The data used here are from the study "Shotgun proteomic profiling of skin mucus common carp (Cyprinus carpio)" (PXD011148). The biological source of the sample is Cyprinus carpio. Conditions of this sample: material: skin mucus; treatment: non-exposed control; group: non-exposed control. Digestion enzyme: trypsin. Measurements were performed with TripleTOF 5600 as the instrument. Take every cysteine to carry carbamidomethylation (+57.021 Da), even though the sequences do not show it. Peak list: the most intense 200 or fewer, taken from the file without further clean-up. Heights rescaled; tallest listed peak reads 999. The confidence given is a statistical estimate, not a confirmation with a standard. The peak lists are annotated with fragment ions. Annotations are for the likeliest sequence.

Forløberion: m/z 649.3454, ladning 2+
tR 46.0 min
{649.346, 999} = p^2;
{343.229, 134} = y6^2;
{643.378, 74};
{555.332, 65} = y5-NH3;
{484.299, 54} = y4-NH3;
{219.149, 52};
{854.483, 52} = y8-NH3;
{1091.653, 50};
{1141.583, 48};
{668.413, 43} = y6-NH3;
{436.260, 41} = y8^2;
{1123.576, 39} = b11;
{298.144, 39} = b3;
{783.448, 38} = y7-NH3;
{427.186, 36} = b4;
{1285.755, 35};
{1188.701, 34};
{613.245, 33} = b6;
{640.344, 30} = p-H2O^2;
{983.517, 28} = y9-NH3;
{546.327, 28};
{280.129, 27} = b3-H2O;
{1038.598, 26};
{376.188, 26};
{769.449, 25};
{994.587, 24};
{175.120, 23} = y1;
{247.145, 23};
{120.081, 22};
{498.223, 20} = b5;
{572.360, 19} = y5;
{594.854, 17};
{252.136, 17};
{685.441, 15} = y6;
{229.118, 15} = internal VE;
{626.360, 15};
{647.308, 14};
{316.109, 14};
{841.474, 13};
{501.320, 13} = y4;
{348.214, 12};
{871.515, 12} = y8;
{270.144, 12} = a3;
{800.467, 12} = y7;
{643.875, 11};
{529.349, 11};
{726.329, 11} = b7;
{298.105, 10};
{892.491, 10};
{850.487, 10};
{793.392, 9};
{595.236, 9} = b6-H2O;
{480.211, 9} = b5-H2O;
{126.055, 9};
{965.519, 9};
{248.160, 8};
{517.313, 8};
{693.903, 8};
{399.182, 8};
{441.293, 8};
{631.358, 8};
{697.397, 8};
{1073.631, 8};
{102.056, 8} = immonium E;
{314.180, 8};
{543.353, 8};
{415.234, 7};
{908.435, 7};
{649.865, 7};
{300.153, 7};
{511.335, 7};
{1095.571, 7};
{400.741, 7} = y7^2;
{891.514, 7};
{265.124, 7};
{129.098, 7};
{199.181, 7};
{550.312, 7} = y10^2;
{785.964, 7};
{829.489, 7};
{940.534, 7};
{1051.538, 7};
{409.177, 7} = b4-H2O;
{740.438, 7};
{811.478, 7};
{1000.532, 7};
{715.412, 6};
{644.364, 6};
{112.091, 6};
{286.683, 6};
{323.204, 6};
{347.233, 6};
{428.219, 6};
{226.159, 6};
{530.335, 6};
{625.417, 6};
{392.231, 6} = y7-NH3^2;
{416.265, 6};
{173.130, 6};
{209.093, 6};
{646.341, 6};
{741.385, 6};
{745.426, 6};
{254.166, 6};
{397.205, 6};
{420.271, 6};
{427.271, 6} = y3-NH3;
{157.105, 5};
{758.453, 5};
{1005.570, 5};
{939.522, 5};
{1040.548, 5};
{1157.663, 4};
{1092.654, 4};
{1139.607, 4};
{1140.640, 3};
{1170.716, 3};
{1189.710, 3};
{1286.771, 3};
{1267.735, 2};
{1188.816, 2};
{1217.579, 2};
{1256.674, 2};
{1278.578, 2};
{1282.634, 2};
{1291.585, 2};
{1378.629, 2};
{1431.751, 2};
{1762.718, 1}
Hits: {"(pyro)-QSVEADIAGLRR": "99%"}
Modified residues: cyclisation to pyroglutamate on the N-terminus
Monoisotopic mass: 1296.6786 Da
Mass error: -1.8 ppm
Share of listed intensity explained: 65%
Backbone bonds with an ion: 8 of 11
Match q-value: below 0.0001
Measured neutral mass: 1296.676 Da
Order not fixed by the main ion series: Q1-S2, G9-R11